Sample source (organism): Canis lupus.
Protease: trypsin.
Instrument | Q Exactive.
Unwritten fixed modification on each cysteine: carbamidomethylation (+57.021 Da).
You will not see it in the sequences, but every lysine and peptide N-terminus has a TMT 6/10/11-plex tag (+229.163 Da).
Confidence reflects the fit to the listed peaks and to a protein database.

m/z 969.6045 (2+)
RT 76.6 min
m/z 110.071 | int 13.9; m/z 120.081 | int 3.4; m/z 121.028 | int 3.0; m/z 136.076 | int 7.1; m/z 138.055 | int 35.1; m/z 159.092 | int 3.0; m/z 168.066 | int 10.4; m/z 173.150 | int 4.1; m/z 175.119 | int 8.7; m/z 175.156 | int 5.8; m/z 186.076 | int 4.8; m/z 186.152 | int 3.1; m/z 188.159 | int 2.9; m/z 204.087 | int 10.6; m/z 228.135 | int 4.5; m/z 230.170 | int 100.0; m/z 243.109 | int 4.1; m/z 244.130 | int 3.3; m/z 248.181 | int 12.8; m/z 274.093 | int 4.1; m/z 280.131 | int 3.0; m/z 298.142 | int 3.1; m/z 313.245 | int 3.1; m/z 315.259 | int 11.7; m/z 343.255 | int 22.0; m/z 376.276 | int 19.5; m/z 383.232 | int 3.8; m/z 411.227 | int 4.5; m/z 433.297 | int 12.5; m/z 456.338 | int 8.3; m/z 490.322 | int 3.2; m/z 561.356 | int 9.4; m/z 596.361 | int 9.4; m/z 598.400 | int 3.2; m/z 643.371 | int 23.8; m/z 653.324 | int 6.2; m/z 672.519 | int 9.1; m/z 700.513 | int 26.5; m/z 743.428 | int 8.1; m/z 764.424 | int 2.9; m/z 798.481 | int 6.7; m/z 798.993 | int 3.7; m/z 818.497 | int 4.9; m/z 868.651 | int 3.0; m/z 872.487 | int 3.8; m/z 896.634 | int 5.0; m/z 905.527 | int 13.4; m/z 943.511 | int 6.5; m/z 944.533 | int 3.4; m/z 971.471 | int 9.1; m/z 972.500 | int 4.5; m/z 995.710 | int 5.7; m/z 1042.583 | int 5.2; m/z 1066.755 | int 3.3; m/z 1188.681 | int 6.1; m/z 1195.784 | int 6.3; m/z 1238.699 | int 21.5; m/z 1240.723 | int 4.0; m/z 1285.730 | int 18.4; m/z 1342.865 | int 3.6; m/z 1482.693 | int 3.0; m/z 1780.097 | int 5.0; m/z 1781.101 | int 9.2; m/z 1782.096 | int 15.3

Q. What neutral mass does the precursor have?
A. 1937.194 Da, where the mass equals 2 times (m/z − 1.00728).

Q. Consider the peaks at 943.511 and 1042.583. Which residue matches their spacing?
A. The gap comes to 99.072. The residue that fits is valine (V), residue mass 99.068.

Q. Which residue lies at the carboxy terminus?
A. Lysine, symbol K.

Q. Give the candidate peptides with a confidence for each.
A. LKPVVAEFYGK (prob. 0.99)

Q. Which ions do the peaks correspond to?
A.
mz,ion
376.276,y1
433.297,y2
596.361,y3
743.428,y4
943.511,y6
1042.583,y7
1238.699,y9
798.481,y10++
343.255,b1
700.513,b2
896.634,b4
995.710,b5
1195.784,b7
598.400,b7++
1342.865,b8
315.259,a1
672.519,a2
120.081,immonium F
136.076,immonium Y
230.170,intact tag

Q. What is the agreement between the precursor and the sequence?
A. From the calculated m/z, 969.6052, an error of -0.7 ppm follows.